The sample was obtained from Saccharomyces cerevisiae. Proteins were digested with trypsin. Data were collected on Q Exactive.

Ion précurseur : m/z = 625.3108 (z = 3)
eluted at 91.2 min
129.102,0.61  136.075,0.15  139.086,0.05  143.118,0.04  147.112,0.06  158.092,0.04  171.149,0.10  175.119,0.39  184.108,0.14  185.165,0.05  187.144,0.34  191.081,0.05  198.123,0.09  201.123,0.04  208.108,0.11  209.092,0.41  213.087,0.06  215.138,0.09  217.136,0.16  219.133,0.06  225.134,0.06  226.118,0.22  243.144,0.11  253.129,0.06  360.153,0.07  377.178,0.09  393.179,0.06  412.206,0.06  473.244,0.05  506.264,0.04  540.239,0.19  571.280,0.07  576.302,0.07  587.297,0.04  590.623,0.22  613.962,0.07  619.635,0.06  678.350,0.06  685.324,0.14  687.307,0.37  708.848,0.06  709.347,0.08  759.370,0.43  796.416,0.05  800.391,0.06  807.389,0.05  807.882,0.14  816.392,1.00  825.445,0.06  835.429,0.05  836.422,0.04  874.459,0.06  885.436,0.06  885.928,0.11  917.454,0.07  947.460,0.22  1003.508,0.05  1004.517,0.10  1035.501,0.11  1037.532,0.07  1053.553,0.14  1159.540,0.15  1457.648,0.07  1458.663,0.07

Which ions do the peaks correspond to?
175.119 y1, 377.178 y3, 540.239 y4, 687.307 y5, 800.391 y6, 947.460 y7, 1159.540 y9, 708.848 y11++, 759.370 y12++, 816.392 y13++, 587.297 y14+++, 243.144 b2, 158.092 y1-NH3, 360.153 y3-NH3, 807.389 y13-H2O++, 807.882 y13-NH3++, 225.134 b2-H2O, 226.118 b2-NH3, 619.635 precursor-NH3+++, 213.087 int(PD), 473.244 int(NTTR), 136.075 imm Y, 709.347 y11++ isotope

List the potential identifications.
NKNTTRPDFIFYSDR (prob. 0.99)